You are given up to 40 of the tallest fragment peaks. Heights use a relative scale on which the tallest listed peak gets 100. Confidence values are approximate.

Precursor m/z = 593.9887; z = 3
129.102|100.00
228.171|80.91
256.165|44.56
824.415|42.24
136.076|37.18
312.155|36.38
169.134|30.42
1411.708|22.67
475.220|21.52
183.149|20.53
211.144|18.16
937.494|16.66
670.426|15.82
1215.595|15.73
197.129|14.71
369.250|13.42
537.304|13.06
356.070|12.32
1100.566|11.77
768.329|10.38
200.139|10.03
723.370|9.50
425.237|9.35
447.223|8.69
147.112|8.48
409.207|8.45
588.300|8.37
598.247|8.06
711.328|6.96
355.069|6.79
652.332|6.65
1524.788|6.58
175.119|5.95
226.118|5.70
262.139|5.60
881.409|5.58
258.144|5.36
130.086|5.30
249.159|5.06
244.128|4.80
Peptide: (cam)-VVLPVDYITADKFDK [70%]
Assignments:
129.102|100.00 <a1>
228.171|80.91 <a2>
256.165|44.56 <b2>
824.415|42.24 <y7>
136.076|37.18 <imm. Y>
312.155|36.38 <int(PVD)>
169.134|30.42 <int(PV-CO)>
1411.708|22.67 <y12>
475.220|21.52 <int(PVDY)>
183.149|20.53 <int(LP-CO)>
211.144|18.16 <int(LP)>
937.494|16.66 <y8>
670.426|15.82 <unassigned>
1215.595|15.73 <y10>
197.129|14.71 <int(PV)>
369.250|13.42 <b3>
537.304|13.06 <y4>
356.070|12.32 <unassigned>
1100.566|11.77 <y9>
768.329|10.38 <unassigned>
200.139|10.03 <unassigned>
723.370|9.50 <y6>
425.237|9.35 <int(LPVD)>
447.223|8.69 <unassigned>
147.112|8.48 <y1>
409.207|8.45 <y3>
588.300|8.37 <int(PVDYI)>
598.247|8.06 <unassigned>
711.328|6.96 <unassigned>
355.069|6.79 <unassigned>
652.332|6.65 <y5>
1524.788|6.58 <y13>
175.119|5.95 <unassigned>
226.118|5.70 <unassigned>
262.139|5.60 <y2>
881.409|5.58 <unassigned>
258.144|5.36 <unassigned>
130.086|5.30 <y1-NH3>
249.159|5.06 <unassigned>
244.128|4.80 <y2-H2O>

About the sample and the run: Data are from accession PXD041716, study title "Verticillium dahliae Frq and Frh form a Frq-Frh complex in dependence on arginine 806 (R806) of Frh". Origin (species): Verticillium dahliae JR2. Enzyme: trypsin. MS/MS acquired on Q Exactive HF. The software merged each recognised isotope cluster into one peak at charge 1.